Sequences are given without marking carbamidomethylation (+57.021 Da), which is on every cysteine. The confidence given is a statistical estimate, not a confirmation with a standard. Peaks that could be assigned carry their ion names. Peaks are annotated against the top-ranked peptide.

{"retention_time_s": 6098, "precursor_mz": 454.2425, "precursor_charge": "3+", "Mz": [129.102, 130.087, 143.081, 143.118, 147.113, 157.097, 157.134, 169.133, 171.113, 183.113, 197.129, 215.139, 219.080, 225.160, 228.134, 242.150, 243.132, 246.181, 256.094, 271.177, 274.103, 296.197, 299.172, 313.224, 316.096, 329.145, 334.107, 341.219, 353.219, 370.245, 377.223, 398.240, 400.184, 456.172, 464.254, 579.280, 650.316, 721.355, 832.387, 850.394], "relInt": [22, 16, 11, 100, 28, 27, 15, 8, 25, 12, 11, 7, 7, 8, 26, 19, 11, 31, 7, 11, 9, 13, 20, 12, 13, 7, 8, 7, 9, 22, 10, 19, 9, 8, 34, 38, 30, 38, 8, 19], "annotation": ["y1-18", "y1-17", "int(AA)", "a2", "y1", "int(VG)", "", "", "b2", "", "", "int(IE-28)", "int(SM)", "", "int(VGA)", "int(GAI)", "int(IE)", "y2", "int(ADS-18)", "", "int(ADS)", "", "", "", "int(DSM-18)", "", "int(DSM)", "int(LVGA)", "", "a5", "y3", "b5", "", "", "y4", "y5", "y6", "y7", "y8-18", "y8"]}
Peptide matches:
#1 GLVGAIEAADSMVK (confidence 99%)
PTMs: none
Elemental formula: C58H101N15O20S
Precursor mass error: -0.8 ppm
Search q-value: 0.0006
Order not fixed by the main ion series: G1-L2, V3-A5

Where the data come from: Digestion protease: trypsin. Instrument: Q Exactive, HCD.